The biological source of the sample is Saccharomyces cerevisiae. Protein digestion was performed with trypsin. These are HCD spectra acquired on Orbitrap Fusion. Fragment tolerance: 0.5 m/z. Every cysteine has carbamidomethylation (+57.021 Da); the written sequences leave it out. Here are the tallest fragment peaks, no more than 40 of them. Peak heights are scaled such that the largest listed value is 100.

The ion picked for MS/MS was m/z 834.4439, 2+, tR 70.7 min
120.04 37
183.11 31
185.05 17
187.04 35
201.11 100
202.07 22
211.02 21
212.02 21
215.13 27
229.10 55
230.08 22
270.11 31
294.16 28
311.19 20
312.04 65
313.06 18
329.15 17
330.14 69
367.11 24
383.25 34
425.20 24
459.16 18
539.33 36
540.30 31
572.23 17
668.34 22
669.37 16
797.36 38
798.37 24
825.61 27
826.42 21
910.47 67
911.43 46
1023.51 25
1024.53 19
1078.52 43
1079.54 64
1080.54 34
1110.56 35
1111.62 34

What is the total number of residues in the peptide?
Peptide length = 15 residues.

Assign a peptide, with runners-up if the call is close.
{"EVTLDSLLEEGVLDK[Label:13C(6)15N(2)]": 0.99}

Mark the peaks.
201.11: a2, 211.02: b2-18, 229.10: b2, 270.11: y2, 312.04: b3-18, 330.14: b3, 383.25: y3, 425.20: b4-18, 539.33: y5, 668.34: y6, 797.36: y7, 798.37: y7 M+1, 825.61: prec-18^2+, 910.47: y8, 911.43: y8 M+1, 1023.51: y9, 1024.53: y9 M+1, 1110.56: y10

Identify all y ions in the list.
y2, y3, y5, y6, y7, y8, y9 and y10.